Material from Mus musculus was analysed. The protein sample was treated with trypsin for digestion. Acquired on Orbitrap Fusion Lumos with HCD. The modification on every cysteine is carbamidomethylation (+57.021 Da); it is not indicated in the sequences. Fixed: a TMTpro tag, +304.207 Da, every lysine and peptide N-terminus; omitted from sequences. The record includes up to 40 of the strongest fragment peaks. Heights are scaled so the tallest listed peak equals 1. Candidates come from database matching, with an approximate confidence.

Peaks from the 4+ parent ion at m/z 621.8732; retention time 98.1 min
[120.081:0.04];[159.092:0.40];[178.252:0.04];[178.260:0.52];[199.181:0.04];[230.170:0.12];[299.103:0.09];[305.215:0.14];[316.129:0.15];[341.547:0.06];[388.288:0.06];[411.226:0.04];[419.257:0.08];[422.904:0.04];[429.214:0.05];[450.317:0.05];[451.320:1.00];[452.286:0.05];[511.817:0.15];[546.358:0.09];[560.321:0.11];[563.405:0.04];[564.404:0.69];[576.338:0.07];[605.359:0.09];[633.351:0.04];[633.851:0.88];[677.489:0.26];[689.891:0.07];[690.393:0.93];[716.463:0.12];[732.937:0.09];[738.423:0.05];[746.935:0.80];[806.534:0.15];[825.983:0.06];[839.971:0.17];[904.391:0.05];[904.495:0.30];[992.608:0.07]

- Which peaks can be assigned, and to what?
  451.320 = y1, 564.404 = y2, 677.489 = y3, 806.534 = y4, 992.608 = y5, 419.257 = b1, 511.817 = b4^2, 576.338 = b5^2, 633.851 = b6^2, 690.393 = b7^2, 746.935 = b8^2, 839.971 = b9^2, 904.495 = b10^2, 738.423 = b8-NH3^2, 316.129 = internal-WE, 429.214 = internal-IWE, 159.092 = imm W, 305.215 = tag ion

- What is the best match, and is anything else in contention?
  - NNGKEDLIWEILK, 0.99

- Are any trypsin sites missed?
  The number of missed sites is 1: after K4.